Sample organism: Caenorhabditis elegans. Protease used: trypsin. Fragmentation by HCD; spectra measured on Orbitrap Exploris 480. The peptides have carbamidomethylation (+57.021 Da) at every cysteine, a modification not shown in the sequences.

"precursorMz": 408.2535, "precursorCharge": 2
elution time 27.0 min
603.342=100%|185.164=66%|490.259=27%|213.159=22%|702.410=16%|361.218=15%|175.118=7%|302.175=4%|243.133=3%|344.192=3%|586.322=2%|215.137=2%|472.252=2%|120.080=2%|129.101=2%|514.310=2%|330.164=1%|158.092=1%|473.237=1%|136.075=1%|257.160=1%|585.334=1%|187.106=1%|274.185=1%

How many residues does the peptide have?
Residues: 7.

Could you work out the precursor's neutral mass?
From (m/z − 1.00728) × 2 we get 814.492 Da.

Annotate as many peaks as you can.
175.12 is y1 | 274.19 is y2 | 361.22 is y3 | 490.26 is y4 | 603.34 is y5 | 302.18 is y5^2 | 702.41 is y6 | 213.16 is b2 | 158.09 is y1-NH3 | 257.16 is y2-NH3 | 344.19 is y3-NH3 | 472.25 is y4-H2O | 473.24 is y4-NH3 | 585.33 is y5-H2O | 185.16 is a2 | 187.11 is internal SV | 215.14 is internal IE-CO | 243.13 is internal IE | 330.16 is internal IES

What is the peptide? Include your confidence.
LVIESVR
How sure: 99%
Competing matches: -